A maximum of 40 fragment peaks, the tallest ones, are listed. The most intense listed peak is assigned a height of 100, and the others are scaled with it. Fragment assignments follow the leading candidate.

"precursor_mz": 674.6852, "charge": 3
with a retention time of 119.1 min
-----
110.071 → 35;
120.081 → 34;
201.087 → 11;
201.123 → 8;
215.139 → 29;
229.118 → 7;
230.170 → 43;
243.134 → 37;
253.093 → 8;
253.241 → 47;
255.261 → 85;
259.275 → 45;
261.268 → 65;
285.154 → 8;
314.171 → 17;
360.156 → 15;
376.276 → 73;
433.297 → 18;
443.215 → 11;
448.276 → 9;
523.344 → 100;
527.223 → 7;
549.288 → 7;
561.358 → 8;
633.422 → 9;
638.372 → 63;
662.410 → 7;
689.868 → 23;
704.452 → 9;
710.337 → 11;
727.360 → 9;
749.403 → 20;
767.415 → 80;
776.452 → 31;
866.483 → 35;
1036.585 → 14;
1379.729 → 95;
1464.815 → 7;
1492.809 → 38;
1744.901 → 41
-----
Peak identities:
y2 523.344
y4 767.415
y1 376.276
y3 638.372
whole tag 230.170
b2 243.134
y5 866.483
immonium F 120.081
a2 215.139
y4-H2O 749.403
b3 314.171
y7 1036.585
b4 443.215
internal EA 201.087
b7-NH3 710.337
b7 727.360
internal VE-CO 201.123
internal LGN 285.154
internal VE 229.118
Proposed peptide: LEAELGNMQGLVEDFK(+229.16)
Assignment confidence: 99%
Could also be: none
Molecular formula: C86[13C]4H145N20[15N]O29S
Calculated mass: 2021.0342 Da
Matched intensity: 50%
Bond coverage: 10 of 15
Protein match: Keratin, type II cytoskeletal 8 (Krt8, P11679)
Neutral mass: 2021.034 Da
Order not shown by the fragments: L1-E2, L5-N7, M8-Q9, G10-L11

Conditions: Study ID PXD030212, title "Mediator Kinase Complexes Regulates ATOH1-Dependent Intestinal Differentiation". The sample comes from Mus musculus. Sample conditions: material: small intestinal organoids. The proteins were cleaved with trypsin. Mass spectrometer used: Orbitrap Exploris 480.